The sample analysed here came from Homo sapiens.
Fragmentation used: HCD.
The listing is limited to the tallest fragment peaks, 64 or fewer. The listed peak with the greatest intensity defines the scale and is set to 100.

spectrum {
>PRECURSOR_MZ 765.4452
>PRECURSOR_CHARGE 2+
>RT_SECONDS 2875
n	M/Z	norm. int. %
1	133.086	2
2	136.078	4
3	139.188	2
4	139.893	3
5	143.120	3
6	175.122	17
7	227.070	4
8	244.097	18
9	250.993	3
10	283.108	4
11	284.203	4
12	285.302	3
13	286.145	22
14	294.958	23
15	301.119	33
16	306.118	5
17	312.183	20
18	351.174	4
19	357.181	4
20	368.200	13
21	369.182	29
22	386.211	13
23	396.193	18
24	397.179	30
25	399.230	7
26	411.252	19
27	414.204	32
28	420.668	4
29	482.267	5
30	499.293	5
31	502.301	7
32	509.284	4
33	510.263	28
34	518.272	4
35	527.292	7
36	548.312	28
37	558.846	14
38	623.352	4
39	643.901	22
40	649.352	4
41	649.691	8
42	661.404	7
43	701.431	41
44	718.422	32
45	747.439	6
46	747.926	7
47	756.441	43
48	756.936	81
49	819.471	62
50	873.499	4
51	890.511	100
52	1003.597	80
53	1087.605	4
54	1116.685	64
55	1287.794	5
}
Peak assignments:
mz,ion
175.122,y1
284.203,int GIL
286.145,int DGI
312.183,y2
399.230,int DGIL
411.252,y3
502.301,y9²⁺
548.312,y4
558.846,y10²⁺
643.901,y12²⁺
661.404,y5
718.422,y6
819.471,y7
890.511,y8
1003.597,y9
1116.685,y10
Proposed sequence: KDGILLATGLHVHR
Chance of being right: 0.99
Calculated mass: 1528.8838 Da; Matched intensity: 50%; Bonds covered: 11 of 13; Source protein: Retinoic acid receptor RXR-alpha (RXRA, P19793); Protein positions: 321-334; Protein's organism: Homo sapiens; Observed mass: 1528.876 Da